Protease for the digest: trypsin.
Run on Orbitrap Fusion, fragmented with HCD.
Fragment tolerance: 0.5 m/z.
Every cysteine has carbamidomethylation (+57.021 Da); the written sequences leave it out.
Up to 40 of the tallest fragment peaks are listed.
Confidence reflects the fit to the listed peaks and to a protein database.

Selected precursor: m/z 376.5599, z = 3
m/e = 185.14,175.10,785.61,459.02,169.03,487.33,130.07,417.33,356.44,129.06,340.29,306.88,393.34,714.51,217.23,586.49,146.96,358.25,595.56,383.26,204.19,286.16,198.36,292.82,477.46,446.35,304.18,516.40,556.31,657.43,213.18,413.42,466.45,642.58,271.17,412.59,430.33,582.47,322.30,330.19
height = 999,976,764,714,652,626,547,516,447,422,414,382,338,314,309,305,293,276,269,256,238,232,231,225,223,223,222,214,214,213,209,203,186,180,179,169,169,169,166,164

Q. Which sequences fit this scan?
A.
- RRGIEVIER [high]

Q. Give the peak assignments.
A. a1+ = 129.06, y1+ = 175.10, y2-H2O+ = 286.16, y2+ = 304.18, b5++ = 306.88, b6++ = 356.44, b7++ = 412.59, y3+ = 417.33, b8++ or y8-H2O++ = 477.46, y4+ = 516.40